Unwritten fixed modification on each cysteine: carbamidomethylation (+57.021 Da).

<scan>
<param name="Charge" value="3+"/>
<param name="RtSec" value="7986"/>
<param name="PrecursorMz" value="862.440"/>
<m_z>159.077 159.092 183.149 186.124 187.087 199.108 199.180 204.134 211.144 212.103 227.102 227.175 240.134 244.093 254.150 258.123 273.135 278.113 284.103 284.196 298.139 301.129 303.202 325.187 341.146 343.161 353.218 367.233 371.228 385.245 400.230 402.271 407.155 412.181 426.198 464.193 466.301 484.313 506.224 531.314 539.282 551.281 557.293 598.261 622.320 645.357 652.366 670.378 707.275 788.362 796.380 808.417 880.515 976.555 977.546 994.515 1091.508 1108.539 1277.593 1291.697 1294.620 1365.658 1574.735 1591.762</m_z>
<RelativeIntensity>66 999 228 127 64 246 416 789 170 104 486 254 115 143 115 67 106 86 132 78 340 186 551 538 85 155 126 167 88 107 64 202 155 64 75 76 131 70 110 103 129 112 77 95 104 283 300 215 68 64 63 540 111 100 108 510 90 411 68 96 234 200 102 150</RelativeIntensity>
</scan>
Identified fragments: 159.077 int(GT), 159.092 W immonium, 183.149 int(PI-CO), 186.124 y2-H2O+, 199.108 int(EP-CO), 199.180 a2+, 204.134 y2+, 211.144 int(PI), 212.103 int(NP), 227.102 int(EP), 227.175 b2+, 244.093 int(NE), 258.123 int(AW), 273.135 int(WN-CO), 278.113 int(YN), 284.196 b3+, 298.139 int(PEA), 301.129 int(WN), 303.202 y3+, 325.187 int(PIN), 341.146 int(NPE), 343.161 int(NEV), 367.233 b4-H2O+, 371.228 int(LGTV), 385.245 b4+, 402.271 y4+, 407.155 int(YNE), 412.181 int(NPEA), 464.193 int(NWY), 466.301 b5-H2O+, 484.313 b5+, 506.224 int(YNEV), 531.314 y5+, 551.281 int(PINPE), 598.261 int(PEAWN), 622.320 int(PINPEA), 645.357 y6+, 652.366 b7-H2O+, 670.378 b7+, 796.380 y13++, 808.417 y7+, 880.515 b9+, 976.555 b10-H2O+, 1091.508 y9-NH3+, 1108.539 y9+, 1277.593 y10-NH3+, 1291.697 b13+, 1294.620 y10+, 1365.658 y11+, 1574.735 y13-NH3+, 1591.762 y13+
Candidate peptides:
1. LLGTVGEPINPEAWNWYNEVVGK: secure, 99%
Chemical formula: C120H177N29O35
Calculated monoisotopic mass: 2584.2962 Da
Share of listed intensity explained: 87%
Precursor neutral mass: 2584.298 Da

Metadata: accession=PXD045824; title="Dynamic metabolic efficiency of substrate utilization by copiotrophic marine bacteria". Species in the dataset: Alteromonas macleodii and Ruegeria pomeroyi DSS-3. The sample: strain: DSS-3; material: cells; medium: glucose + acetate. Peptides were produced with trypsin as the protease. For these measurements the instrument was Orbitrap Fusion.